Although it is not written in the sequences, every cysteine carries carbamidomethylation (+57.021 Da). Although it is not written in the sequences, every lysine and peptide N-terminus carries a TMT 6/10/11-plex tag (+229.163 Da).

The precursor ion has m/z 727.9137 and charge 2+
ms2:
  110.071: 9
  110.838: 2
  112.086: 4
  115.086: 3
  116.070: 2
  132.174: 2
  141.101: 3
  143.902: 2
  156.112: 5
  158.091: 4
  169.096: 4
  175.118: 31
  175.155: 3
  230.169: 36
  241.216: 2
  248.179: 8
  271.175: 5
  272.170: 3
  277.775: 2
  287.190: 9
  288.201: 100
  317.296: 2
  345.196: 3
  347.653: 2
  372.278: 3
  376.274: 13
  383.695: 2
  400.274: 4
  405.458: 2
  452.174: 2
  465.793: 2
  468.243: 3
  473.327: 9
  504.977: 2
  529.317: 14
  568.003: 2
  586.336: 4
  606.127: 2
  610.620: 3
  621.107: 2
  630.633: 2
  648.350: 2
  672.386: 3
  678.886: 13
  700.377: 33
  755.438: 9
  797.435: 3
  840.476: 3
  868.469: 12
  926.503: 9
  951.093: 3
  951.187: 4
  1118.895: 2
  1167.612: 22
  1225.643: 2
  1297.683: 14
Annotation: [(112.086, "Imm-R-NH3"), (141.101, "internal PA-CO"), (158.091, "y1-NH3"), (169.096, "internal PA"), (175.118, "y1"), (230.169, "intact tag"), (271.175, "y2-NH3"), (287.190, "b1"), (288.201, "y2"), (372.278, "a2"), (400.274, "b2"), (468.243, "internal PAIAD"), (529.317, "b3"), (586.336, "b4"), (672.386, "a5"), (700.377, "b5"), (755.438, "y7"), (797.435, "b6"), (840.476, "a7"), (868.469, "b7"), (926.503, "y9"), (1167.612, "b10")]
First choice: GLEGNPAIADIR
Reliability: high
Elemental formula: C60[13C]4H108N17[15N]O20; Calculated mass: 1453.8092 Da; Backbone bonds with an ion: 9 of 11; Measured neutral mass: 1453.813 Da

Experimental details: The sample is from Chlamydomonas reinhardtii. Sample details: method: TMT 6-plex, Q Exactive Plus. For digestion, trypsin was used. Dissociation method: HCD.